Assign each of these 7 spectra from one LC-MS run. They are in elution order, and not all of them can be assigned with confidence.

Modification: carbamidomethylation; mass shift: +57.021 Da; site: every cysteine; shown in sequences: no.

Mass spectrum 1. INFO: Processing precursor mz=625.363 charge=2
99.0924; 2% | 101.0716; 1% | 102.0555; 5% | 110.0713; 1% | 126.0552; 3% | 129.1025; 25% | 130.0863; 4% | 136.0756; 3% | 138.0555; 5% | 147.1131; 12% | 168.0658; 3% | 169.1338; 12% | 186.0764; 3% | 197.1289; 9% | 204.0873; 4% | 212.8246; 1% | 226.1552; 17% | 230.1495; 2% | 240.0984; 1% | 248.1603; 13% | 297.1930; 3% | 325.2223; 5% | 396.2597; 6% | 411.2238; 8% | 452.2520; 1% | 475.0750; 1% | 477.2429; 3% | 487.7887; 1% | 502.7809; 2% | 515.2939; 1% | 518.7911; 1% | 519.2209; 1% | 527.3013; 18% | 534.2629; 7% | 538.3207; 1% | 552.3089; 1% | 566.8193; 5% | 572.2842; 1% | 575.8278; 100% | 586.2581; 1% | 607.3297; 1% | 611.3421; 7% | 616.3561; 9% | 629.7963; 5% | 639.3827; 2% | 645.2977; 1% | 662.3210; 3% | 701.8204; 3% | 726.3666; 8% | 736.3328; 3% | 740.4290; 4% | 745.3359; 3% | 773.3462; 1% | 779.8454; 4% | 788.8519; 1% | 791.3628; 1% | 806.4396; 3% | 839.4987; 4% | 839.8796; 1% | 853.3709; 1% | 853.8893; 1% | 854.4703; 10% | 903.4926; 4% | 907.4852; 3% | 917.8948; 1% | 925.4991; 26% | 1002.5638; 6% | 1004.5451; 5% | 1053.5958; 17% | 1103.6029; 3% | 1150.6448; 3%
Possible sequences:
1. VPKAKDTVYTK: 0.99
Modifications: none
Formula: C57H96N14O17
Matched intensity: 79%
Fragment assignments:
147.1131 y1
248.1603 y2
411.2238 y3
611.3421 y5
726.3666 y6
854.4703 y7
925.4991 y8
1053.5958 y9
527.3013 y9++
1150.6448 y10
575.8278 y10++
197.1289 b2
325.2223 b3
396.2597 b4
639.3827 b6
740.4290 b7
839.4987 b8
1002.5638 b9
1103.6029 b10
552.3089 b10++
129.1025 y1-H2O
130.0863 y1-NH3
230.1495 y2-H2O
907.4852 y8-H2O
518.7911 y9-NH3++
566.8193 y10-H2O++
169.1338 a2
616.3561 precursor-H2O++
226.1552 int PK
297.1930 int PKA
136.0756 immonium Y

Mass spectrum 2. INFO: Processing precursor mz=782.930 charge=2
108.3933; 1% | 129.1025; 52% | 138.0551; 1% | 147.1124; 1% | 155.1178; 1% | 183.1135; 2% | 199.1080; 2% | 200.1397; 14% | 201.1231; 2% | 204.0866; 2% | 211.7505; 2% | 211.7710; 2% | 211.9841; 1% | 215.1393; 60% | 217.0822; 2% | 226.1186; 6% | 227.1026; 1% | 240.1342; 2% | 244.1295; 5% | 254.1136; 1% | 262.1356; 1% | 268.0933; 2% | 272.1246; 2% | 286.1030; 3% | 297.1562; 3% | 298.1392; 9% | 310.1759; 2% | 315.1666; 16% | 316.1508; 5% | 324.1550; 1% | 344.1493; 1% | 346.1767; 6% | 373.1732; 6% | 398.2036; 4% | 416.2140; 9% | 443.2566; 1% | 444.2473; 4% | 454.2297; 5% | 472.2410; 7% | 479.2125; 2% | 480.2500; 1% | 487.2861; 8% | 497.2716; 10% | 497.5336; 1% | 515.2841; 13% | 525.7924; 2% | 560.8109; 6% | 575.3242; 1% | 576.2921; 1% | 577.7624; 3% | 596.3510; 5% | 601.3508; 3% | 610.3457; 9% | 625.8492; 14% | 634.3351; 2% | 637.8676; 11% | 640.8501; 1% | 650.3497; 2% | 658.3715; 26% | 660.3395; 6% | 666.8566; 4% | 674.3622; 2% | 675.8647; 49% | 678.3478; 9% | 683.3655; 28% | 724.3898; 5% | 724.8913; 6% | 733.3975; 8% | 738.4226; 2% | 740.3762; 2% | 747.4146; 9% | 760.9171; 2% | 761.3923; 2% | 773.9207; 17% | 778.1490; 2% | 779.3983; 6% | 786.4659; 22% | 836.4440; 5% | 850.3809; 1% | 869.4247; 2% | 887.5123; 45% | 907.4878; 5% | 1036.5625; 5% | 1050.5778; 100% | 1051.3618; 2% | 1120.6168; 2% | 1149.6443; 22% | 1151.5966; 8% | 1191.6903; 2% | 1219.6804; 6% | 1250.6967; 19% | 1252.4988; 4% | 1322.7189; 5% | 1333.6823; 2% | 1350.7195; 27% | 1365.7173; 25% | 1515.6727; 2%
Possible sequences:
1. AKDTVYTKGRVMPV: 0.99
Modifications: none
Formula: C69H117N19O20S
Matched intensity: 79%
Fragment assignments:
215.1393 y2
346.1767 y3
601.3508 y5
658.3715 y6
786.4659 y7
887.5123 y8
1050.5778 y9
525.7924 y9++
1149.6443 y10
575.3242 y10++
1250.6967 y11
625.8492 y11++
1365.7173 y12
683.3655 y12++
747.4146 y13++
200.1397 b2
315.1666 b3
416.2140 b4
515.2841 b5
678.3478 b6
779.3983 b7
907.4878 b8
1120.6168 b10
560.8109 b10++
1219.6804 b11
610.3457 b11++
1350.7195 b12
675.8647 b12++
724.3898 b13++
674.3622 y12-H2O++
183.1135 b2-NH3
297.1562 b3-H2O
298.1392 b3-NH3
398.2036 b4-H2O
497.2716 b5-H2O
660.3395 b6-H2O
761.3923 b7-H2O
1333.6823 b12-NH3
666.8566 b12-H2O++
487.2861 a5
650.3497 a6
1191.6903 a11
1322.7189 a12
773.9207 precursor-H2O++
201.1231 int TV
217.0822 int DT
244.1295 int KD
316.1508 int DTV
444.2473 int KDTV
479.2125 int DTVY
724.8913 b13++ 13C

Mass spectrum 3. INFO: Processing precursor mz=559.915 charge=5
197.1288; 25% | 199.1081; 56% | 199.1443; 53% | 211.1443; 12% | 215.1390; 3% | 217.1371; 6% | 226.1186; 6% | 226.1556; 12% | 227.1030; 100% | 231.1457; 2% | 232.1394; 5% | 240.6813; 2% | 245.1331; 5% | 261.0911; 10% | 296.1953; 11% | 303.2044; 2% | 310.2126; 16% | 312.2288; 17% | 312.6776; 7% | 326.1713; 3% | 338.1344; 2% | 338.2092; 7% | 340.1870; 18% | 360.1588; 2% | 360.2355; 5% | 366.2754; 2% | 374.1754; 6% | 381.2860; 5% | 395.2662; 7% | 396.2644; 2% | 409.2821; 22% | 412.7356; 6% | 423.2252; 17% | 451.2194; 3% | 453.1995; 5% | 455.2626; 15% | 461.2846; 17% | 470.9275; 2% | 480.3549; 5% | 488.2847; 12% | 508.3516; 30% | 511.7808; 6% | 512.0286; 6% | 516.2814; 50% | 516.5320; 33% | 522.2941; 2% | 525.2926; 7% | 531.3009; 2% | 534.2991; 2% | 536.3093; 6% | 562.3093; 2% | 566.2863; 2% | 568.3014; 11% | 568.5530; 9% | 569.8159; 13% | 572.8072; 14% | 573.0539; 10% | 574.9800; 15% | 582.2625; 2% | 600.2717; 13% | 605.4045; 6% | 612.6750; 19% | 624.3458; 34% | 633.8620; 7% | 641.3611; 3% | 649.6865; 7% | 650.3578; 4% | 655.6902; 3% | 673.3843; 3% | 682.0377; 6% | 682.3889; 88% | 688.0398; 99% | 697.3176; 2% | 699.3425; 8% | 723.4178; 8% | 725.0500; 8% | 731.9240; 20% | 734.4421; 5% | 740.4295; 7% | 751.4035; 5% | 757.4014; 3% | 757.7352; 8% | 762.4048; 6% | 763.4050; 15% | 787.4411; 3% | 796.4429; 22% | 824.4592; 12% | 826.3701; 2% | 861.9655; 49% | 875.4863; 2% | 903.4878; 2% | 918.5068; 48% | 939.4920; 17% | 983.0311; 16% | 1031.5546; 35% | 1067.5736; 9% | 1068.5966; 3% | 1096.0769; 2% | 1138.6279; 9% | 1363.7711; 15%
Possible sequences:
1. VVLPVPQ(deam)PEIMEVPKAKDTVYTKGR: 0.99
Modifications: deamidation on Q7
Formula: C127H211N31O37S
Matched intensity: 80%
Fragment assignments:
232.1394 y2
360.2355 y3
461.2846 y4
231.1457 y4++
624.3458 y5
312.6776 y5++
723.4178 y6
824.4592 y7
412.7356 y7++
939.4920 y8
534.2991 y9++
1138.6279 y10
569.8159 y10++
633.8620 y11++
1363.7711 y12
682.3889 y12++
455.2626 y12+++
731.9240 y13++
488.2847 y13+++
796.4429 y14++
531.3009 y14+++
861.9655 y15++
574.9800 y15+++
918.5068 y16++
612.6750 y16+++
983.0311 y17++
655.6902 y17+++
1031.5546 y18++
688.0398 y18+++
1096.0769 y19++
763.4050 y20+++
199.1443 b2
312.2288 b3
409.2821 b4
508.3516 b5
605.4045 b6
734.4421 b7
525.2926 y9-H2O++
673.3843 y12-H2O++
787.4411 y14-H2O++
381.2860 a4
480.3549 a5
197.1288 int PV
199.1081 int PQ(deam)-CO
211.1443 int LP
217.1371 int IM-CO
226.1556 int PK
227.1030 int PQ(deam)
245.1331 int IM
261.0911 int ME
310.2126 int VLP
326.1713 int VPQ(deam)
340.1870 int PEI
360.1588 int MEV
374.1754 int EIM
396.2644 int VPKA
423.2252 int PVPQ(deam)
453.1995 int PQ(deam)PE
566.2863 int PQ(deam)PEI
600.2717 int PEIME
641.3611 int PKAKDT
699.3425 int PEIMEV

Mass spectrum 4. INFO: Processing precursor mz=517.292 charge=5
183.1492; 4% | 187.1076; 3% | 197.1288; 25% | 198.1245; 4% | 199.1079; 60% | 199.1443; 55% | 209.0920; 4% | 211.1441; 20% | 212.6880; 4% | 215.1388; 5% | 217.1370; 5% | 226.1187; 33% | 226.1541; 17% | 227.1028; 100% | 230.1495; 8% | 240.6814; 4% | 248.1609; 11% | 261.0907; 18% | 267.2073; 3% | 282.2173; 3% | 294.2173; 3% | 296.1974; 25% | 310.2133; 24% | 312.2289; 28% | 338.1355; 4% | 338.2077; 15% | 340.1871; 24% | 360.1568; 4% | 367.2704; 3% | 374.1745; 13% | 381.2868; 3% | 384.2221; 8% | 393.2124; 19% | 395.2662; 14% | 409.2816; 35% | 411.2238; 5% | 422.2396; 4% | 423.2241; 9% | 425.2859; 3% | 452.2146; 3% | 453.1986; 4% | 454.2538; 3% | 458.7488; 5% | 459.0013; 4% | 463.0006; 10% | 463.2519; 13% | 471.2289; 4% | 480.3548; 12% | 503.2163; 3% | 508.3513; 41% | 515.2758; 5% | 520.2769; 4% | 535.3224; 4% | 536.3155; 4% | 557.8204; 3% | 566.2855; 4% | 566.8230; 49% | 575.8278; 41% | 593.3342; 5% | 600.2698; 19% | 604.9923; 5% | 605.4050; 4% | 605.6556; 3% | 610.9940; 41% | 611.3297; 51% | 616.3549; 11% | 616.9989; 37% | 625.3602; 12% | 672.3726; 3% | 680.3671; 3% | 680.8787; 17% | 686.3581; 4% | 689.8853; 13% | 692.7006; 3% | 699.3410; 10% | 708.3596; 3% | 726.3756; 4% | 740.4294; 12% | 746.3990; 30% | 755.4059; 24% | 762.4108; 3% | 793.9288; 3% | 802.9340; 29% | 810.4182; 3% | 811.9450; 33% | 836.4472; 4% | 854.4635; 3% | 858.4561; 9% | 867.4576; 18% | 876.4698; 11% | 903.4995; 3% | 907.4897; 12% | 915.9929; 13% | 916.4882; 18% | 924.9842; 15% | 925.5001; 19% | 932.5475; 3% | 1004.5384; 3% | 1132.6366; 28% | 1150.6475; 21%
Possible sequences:
1. VVLPVPQPEIMEVPKAKDTVYTK as its M+1 isotope: 0.85
Modifications: none
Formula: C119H197N27O34S
Matched intensity: 79%
Fragment assignments:
248.1609 y2
411.2238 y3
726.3756 y6
854.4635 y7
925.5001 y8
463.2519 y8++
1150.6475 y10
575.8278 y10++
384.2221 y10+++
625.3602 y11++
689.8853 y12++
755.4059 y13++
811.9450 y14++
876.4698 y15++
924.9842 y16++
616.9989 y16+++
199.1443 b2
312.2289 b3
409.2816 b4
508.3513 b5
605.4050 b6
230.1495 y2-H2O
393.2124 y3-H2O
593.3342 y5-H2O
708.3596 y6-H2O
836.4472 y7-H2O
907.4897 y8-H2O
454.2538 y8-H2O++
1132.6366 y10-H2O
566.8230 y10-H2O++
616.3549 y11-H2O++
680.8787 y12-H2O++
746.3990 y13-H2O++
802.9340 y14-H2O++
867.4576 y15-H2O++
915.9929 y16-H2O++
916.4882 y16-NH3++
294.2173 b3-H2O
381.2868 a4
480.3548 a5
183.1492 int LP-CO
197.1288 int PV
198.1245 int PQ-CO
199.1079 int PE-CO
209.0920 int PE-H2O
211.1441 int LP
226.1187 int PQ
226.1541 int PK
227.1028 int PE
261.0907 int ME
310.2133 int VLP
340.1871 int PEI
360.1568 int MEV
374.1745 int EIM
422.2396 int PVPQ
425.2859 int PKAK
452.2146 int PQPE
471.2289 int PEIM
503.2163 int EIME
600.2698 int PEIME
699.3410 int PEIMEV

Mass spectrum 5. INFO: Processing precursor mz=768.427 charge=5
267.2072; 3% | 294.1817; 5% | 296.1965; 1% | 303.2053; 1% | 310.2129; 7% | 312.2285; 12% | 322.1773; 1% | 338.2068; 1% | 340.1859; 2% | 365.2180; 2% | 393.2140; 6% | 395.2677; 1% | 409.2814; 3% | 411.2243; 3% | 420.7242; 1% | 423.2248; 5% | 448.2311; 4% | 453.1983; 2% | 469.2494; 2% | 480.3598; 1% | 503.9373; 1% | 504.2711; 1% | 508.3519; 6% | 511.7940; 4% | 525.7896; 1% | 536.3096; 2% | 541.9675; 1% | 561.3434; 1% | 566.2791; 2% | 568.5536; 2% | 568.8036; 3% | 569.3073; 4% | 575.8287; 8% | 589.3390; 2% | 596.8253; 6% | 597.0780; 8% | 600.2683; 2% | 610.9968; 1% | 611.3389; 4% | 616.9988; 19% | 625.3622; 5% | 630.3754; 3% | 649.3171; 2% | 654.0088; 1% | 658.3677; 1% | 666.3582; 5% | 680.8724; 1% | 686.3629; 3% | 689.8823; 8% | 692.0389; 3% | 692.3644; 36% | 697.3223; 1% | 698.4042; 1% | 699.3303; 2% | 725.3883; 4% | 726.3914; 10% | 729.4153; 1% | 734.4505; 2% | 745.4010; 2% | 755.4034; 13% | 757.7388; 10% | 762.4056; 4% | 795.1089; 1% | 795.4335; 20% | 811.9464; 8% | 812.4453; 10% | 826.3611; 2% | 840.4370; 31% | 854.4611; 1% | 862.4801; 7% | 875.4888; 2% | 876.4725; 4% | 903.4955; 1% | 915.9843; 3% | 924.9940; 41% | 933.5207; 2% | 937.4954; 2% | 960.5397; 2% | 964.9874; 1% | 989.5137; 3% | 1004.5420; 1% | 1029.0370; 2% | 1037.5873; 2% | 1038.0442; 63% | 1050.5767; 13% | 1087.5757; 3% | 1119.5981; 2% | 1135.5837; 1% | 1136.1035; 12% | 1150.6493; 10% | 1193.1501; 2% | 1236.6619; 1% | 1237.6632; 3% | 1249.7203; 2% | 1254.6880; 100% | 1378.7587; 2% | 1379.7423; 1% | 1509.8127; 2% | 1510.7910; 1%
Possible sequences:
1. LPQNILPLAQPAVVLPVPQ(deam)PEIMEVPKAKDTVYTK: 0.90
Modifications: deamidation on Q19
Formula: C178H293N41O50S
Matched intensity: 56%
Fragment assignments:
411.2243 y3
611.3389 y5
854.4611 y7
1150.6493 y10
575.8287 y10++
1249.7203 y11
625.3622 y11++
1378.7587 y12
689.8823 y12++
1509.8127 y13
755.4034 y13++
503.9373 y13+++
811.9464 y14++
876.4725 y15++
924.9940 y16++
616.9988 y16+++
989.5137 y17++
1038.0442 y18++
692.3644 y18+++
1087.5757 y19++
725.3883 y19+++
1136.1035 y20++
757.7388 y20+++
795.4335 y21+++
393.2140 y3-H2O
680.8724 y12-H2O++
915.9843 y16-H2O++
1029.0370 y18-H2O++
322.1773 b3-NH3
294.1817 int PVP
310.2129 int VLP
312.2285 int VVL
340.1859 int PEI
395.2677 int LPLA
409.2814 int VVLP
423.2248 int PVPQ(deam)
453.1983 int PQ(deam)PE
566.2791 int PQ(deam)PEI
600.2683 int PEIME
649.3171 int PVPQ(deam)PE
697.3223 int PQ(deam)PEIM
504.2711 y13+++ 13C
812.4453 y14++ 13C

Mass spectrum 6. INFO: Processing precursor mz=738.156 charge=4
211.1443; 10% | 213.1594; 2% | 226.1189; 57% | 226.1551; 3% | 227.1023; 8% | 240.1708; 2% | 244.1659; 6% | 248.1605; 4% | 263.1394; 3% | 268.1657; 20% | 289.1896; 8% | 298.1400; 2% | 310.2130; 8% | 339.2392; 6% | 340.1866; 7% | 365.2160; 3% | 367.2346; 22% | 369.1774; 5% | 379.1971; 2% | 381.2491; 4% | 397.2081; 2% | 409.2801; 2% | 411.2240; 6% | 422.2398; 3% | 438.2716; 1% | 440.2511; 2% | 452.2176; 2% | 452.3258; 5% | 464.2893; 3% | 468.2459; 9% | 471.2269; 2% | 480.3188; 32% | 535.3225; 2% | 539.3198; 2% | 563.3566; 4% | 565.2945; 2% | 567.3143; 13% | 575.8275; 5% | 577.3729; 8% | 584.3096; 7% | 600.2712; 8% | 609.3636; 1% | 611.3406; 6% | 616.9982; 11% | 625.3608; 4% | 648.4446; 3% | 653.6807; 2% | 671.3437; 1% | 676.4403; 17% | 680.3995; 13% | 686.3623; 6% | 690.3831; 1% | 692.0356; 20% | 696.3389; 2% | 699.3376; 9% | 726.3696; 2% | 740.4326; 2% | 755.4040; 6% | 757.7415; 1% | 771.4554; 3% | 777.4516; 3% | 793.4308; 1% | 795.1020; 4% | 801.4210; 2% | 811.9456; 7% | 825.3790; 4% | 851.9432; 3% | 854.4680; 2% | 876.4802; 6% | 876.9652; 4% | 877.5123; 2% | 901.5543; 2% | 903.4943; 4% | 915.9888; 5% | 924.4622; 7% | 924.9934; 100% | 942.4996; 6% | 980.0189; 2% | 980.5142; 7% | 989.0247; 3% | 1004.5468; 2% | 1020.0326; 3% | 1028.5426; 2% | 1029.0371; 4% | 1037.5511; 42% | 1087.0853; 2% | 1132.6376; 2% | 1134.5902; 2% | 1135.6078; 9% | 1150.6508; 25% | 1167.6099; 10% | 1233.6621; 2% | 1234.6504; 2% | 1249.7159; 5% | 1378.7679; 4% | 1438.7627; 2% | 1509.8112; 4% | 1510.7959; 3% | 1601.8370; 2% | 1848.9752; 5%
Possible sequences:
1. AQ(deam)PAVVLPVPQPEIMEVPKAKDTVYTK: 0.99
Modifications: deamidation on Q2
Formula: C135H221N31O40S
Matched intensity: 78%
Fragment assignments:
248.1605 y2
411.2240 y3
611.3406 y5
726.3696 y6
854.4680 y7
1150.6508 y10
575.8275 y10++
1249.7159 y11
625.3608 y11++
1378.7679 y12
1509.8112 y13
755.4040 y13++
811.9456 y14++
1848.9752 y16
924.9934 y16++
616.9982 y16+++
989.0247 y17++
1037.5511 y18++
692.0356 y18+++
1087.0853 y19++
1135.6078 y20++
795.1020 y21+++
298.1400 b3
369.1774 b4
468.2459 b5
567.3143 b6
680.3995 b7
777.4516 b8
1132.6376 y10-H2O
915.9888 y16-H2O++
980.0189 y17-H2O++
980.5142 y17-NH3++
1028.5426 y18-H2O++
1029.0371 y18-NH3++
1004.5468 b19-NH3++
440.2511 a5
539.3198 a6
211.1443 int LP
213.1594 int VL
226.1189 int PQ
226.1551 int PK
227.1023 int Q(deam)P
263.1394 int VY
268.1657 int PAV
310.2130 int VLP
340.1866 int PEI
367.2346 int PAVV
397.2081 int Q(deam)PAV
409.2801 int VVLP
422.2398 int PVPQ
452.2176 int PQPE
471.2269 int PEIM
480.3188 int PAVVL
565.2945 int PQPEI
577.3729 int PAVVLP
600.2712 int PEIME
696.3389 int PQPEIM
699.3376 int PEIMEV

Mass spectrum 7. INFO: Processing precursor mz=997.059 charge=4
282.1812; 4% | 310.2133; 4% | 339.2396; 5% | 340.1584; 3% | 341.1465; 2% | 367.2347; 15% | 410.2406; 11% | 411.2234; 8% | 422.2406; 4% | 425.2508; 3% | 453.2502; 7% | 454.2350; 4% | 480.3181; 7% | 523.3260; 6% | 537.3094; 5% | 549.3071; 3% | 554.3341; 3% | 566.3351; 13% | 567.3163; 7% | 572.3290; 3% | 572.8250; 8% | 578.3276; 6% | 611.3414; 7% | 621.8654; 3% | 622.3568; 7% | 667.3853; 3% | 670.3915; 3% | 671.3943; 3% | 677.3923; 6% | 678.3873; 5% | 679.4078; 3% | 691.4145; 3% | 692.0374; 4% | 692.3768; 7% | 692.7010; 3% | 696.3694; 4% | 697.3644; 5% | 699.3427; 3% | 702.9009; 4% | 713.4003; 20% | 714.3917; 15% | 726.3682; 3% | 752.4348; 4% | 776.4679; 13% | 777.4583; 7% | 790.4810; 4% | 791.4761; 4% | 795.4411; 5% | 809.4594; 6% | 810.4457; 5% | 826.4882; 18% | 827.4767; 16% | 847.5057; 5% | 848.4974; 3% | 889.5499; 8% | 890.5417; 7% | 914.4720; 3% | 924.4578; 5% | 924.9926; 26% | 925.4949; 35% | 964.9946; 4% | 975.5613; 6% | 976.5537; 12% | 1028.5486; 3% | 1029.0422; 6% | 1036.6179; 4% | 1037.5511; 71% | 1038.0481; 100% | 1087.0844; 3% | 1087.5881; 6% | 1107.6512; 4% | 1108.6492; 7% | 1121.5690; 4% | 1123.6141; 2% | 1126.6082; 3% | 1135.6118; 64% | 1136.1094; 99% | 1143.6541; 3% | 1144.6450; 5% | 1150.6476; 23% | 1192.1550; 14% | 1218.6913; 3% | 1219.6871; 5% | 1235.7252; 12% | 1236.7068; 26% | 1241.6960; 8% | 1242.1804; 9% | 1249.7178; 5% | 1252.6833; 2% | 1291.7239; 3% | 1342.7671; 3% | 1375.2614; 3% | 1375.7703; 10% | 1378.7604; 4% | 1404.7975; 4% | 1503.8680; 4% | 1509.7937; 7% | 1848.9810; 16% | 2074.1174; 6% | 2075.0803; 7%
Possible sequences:
1. FLPQN(deam)ILPLAQPAVVLPVPQPEIMEVPKAKDTVYTK: 0.35
2. FLPQ(deam)NILPLAQPAVVLPVPQPEIMEVPKAKDTVYTK: 0.30
3. FLPQNILPLAQ(deam)PAVVLPVPQPEIMEVPKAKDTVYTK: 0.30
Fragment assignments, taking the likeliest candidate:
411.2234 y3
611.3414 y5
726.3682 y6
925.4949 y8
1150.6476 y10
1249.7178 y11
1378.7604 y12
1509.7937 y13
1848.9810 y16
924.9926 y16++
2074.1174 y18
1037.5511 y18++
692.0374 y18+++
1087.0844 y19++
1135.6118 y20++
1192.1550 y21++
1241.6960 y22++
1375.2614 y25++
714.3917 b6
827.4767 b7
1108.6492 b10
1236.7068 b11
1404.7975 b13
1503.8680 b14
567.3163 y10-NH3++
1028.5486 y18-H2O++
1029.0422 y18-NH3++
1126.6082 y20-H2O++
696.3694 b6-H2O
697.3644 b6-NH3
809.4594 b7-H2O
810.4457 b7-NH3
1218.6913 b11-H2O
1219.6871 b11-NH3
282.1812 int PLA
310.2133 int VLP
341.1465 int PQN(deam)
367.2347 int PAVV
410.2406 int PLAQ
422.2406 int PVPQ
480.3181 int PAVVL
578.3276 int PLAQPA
699.3427 int PEIMEV
692.3768 y18+++ 13C
1038.0481 y18++ 13C
1087.5881 y19++ 13C
1136.1094 y20++ 13C
1375.7703 y25++ 13C

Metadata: Origin (species): Homo sapiens. The study asks whether peptides from dietary cow's milk proteins pass into human breast milk. Breast milk from mothers drinking a cup of bovine milk daily was compared, in blinded assays, with milk from mothers on a strict dairy-free diet, using LC-MS/MS peptide identification alongside Western blot and ELISA. Experimental condition: material: breast milk. Fragmentation type: HCD.